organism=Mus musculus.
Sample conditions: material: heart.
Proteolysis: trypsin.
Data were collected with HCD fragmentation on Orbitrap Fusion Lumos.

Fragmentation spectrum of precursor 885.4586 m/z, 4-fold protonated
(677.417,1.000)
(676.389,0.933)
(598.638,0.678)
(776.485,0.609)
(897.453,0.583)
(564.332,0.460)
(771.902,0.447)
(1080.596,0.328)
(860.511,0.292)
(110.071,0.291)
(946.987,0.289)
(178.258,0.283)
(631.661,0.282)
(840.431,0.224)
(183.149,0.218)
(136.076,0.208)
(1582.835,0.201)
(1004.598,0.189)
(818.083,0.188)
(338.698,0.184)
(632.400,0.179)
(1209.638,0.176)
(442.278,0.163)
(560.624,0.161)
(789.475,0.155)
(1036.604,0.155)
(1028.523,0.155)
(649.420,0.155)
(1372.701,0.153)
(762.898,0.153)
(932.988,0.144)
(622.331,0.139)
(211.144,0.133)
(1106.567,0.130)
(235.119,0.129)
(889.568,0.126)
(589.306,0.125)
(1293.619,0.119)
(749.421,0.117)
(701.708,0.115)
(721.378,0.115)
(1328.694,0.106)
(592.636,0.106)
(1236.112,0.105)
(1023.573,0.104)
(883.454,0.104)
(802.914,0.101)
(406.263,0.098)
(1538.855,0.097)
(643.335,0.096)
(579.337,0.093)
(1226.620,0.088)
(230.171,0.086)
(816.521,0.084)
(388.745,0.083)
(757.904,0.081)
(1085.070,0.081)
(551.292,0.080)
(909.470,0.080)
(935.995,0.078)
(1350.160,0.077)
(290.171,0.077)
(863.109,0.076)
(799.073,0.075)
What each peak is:
y5+	643.335
b1+	406.263
b3+	564.332
b4+	677.417
b5+	776.485
b6+	889.568
b7+	1004.598
b14++	840.431
b15++	897.453
b16++	946.987
b21++	1226.620
y4-CH4SO+	442.278
y5-CH4SO+	579.337
y6-CH4SO+	676.389
y7-CH4SO+	789.475
y8-CH4SO+	860.511
y9-CH4SO+	1023.573
y10-CH4SO+	1080.596
y11-CH4SO+	1209.638
y12-CH4SO+	1372.701
y14-CH4SO+	1582.835
a4+	649.420
H immonium	110.071
Y immonium	136.076
Proposed peptide: [TMTpro]-TTGIVLDSGDGVTHNVPIYEGYALPHAIM[Oxidation]R with a sodium ion in place of a proton (+21.982 Da) (unlocalised)
Conf.: speculative